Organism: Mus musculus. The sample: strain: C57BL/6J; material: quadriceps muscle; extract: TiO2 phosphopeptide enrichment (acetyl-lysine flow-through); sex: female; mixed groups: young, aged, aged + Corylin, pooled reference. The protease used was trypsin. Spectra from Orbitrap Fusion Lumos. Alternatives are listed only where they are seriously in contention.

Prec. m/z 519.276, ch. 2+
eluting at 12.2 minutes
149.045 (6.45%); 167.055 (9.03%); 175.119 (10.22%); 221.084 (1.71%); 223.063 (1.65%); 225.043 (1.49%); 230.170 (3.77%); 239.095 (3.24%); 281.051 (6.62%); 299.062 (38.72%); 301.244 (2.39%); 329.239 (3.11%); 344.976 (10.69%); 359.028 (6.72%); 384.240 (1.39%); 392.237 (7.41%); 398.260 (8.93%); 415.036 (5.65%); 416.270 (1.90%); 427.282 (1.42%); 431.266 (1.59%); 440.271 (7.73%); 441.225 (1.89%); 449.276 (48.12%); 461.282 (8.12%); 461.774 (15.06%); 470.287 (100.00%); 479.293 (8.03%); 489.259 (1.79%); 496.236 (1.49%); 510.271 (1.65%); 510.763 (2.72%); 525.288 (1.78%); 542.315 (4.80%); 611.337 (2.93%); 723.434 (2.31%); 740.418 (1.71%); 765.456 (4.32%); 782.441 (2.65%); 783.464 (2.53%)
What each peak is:
m/z 175.119: y1 +R
m/z 542.315: y5
m/z 329.239: b1 +(tmt)-V
m/z 496.236: b2 +S(ph)
m/z 525.288: y5-NH3
m/z 611.337: y6-H3PO4
m/z 398.260: b2-H3PO4
m/z 765.456: b6-H3PO4
m/z 301.244: a1
m/z 470.287: precursor-H3PO4 2+
m/z 510.271: precursor-H2O 2+
m/z 510.763: precursor-NH3 2+
m/z 230.170: tag ion
Proposed sequence: (tmt)-VS(ph)PGGRR, probability 0.95
Chemical formula: C37[13C]4H74N14[15N]O14P; Calculated monoisotopic mass: 1036.5382 Da; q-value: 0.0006; Organism: Mus musculus; Stretches of unproven order: P3-R6